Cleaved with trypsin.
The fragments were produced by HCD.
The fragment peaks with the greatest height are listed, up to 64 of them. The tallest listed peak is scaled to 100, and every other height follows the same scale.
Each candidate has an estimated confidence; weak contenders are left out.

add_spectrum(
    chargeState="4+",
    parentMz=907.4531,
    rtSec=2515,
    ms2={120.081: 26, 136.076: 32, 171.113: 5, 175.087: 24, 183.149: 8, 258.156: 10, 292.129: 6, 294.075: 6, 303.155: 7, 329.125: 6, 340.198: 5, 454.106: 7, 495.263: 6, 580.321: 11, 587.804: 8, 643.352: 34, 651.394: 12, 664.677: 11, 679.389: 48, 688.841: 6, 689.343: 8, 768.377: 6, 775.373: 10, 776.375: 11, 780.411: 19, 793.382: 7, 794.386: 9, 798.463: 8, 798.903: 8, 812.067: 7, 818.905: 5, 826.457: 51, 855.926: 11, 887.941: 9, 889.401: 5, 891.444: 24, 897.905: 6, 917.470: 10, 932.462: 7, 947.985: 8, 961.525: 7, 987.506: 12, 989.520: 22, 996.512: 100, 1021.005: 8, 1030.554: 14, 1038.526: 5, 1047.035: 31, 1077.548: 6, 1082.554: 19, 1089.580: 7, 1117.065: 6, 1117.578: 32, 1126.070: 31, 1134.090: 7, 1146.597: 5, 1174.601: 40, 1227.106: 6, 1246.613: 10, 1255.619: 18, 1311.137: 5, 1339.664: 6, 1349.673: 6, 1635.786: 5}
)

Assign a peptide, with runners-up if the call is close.
RTPPAGVFYQGW(+15.99)SATPIANGSLGHDIHHPRGDAK, probability 90%

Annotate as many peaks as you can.
643.352 -> y6+, 780.411 -> y7+, 917.470 -> y8+, 1030.554 -> y9+, 1339.664 -> y12+, 798.903 -> y15++, 855.926 -> y16++, 891.444 -> y17++, 947.985 -> y18++, 996.512 -> y19++, 664.677 -> y19+++, 1047.035 -> y20++, 1082.554 -> y21++, 1126.070 -> y22++, 1227.106 -> y23++, 1255.619 -> y24++, 818.905 -> y31++++, 258.156 -> b2+, 580.321 -> b6+, 679.389 -> b7+, 340.198 -> b7++, 826.457 -> b8+, 989.520 -> b9+, 495.263 -> b9++, 1117.578 -> b10+, 1174.601 -> b11+, 587.804 -> b11++, 688.841 -> b12++, 1635.786 -> b15+, 987.506 -> y19-H2O++, 1038.526 -> y20-NH3++, 1117.065 -> y22-H2O++, 1246.613 -> y24-H2O++, 1311.137 -> y25-NH3++, 651.394 -> a7+, 798.463 -> a8+, 961.525 -> a9+, 1089.580 -> a10+, 171.113 -> internal LG, 292.129 -> internal YQ, 120.081 -> immonium F, 136.076 -> immonium Y, 689.343 -> b12++ 13C